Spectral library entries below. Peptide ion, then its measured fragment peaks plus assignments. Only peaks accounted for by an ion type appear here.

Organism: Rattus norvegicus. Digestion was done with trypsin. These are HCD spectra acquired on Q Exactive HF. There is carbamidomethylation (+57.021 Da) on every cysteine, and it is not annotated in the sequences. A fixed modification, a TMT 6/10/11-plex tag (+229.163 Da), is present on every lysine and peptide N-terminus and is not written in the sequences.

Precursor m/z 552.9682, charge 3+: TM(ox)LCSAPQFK
'120.081' '282' = imm. F
'133.043' '151' = imm. C(cam)
'230.171' '999' = cleaved tag
'366.219' '188' = y4-NH3 2+
'374.731' '268' = y4 2+
'376.276' '971' = y1
'478.254' '315' = b2
'523.346' '853' = y2
'591.337' '339' = b3
'634.375' '146' = y3-NH3
'748.457' '705' = y4
'774.404' '140' = b5-CH4SO
'820.392' '157' = b5-H2O
'838.400' '254' = b5
'909.438' '165' = b6
P(correct): 99%

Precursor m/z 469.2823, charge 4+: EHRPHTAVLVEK
'102.056' '86' = imm. E
'110.072' '234' = imm. H
'230.171' '253' = cleaved tag
'244.158' '110' = y2-H2O 2+
'359.213' '48' = b1
'376.277' '565' = y1
'487.309' '167' = y2-H2O
'494.269' '56' = b6 2+
'505.320' '919' = y2
'529.789' '518' = b7 2+
'579.324' '999' = b8 2+
'604.388' '301' = y3
'635.867' '602' = b9 2+
P(correct): 99%

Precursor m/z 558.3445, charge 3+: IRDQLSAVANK
'230.171' '999' = cleaved tag
'307.695' '233' = b3 2+
'376.276' '706' = y1
'471.786' '195' = b6 2+
'490.320' '388' = y2
'507.301' '351' = b7 2+
'544.330' '128' = y3-NH3
'552.669' '128' = p-NH3 3+
'561.358' '590' = y3
'592.355' '150' = b9 2+
'660.427' '198' = y4
'725.415' '95' = b4-NH3
'731.463' '117' = y5
'818.495' '158' = y6
P(correct): 99%